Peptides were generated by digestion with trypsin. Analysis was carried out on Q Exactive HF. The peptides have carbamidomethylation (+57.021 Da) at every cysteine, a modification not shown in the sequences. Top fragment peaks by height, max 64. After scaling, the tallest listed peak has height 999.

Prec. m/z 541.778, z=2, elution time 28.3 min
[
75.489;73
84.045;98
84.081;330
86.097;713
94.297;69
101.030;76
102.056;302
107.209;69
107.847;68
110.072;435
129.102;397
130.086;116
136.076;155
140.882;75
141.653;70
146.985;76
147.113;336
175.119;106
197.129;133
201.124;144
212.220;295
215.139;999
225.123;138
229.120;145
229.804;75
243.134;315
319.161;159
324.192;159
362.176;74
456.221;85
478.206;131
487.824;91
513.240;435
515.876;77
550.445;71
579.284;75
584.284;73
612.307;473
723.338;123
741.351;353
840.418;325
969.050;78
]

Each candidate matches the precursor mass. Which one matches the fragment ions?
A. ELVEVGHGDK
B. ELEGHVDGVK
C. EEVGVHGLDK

It's A: ELVEVGHGDK. Matching the b and y ions to the spectrum gives 8 for A, 3 for B and 1 for C.

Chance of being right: 99%
Fragment ions: 84.045 = imm(E-H2O); 84.081 = imm(K-NH3); 86.097 = imm(L/I); 102.056 = a1+; 110.072 = imm(H); 129.102 = y1-H2O+; 130.086 = y1-NH3+; 147.113 = y1+; 201.124 = internal-VE-CO; 215.139 = a2+; 225.123 = b2-H2O+; 229.120 = internal-VE; 243.134 = b2+; 319.161 = y3+; 324.192 = b3-H2O+; 362.176 = y7-H2O++; 456.221 = y4+; 513.240 = y5+; 612.307 = y6+; 723.338 = y7-H2O+; 741.351 = y7+; 840.418 = y8+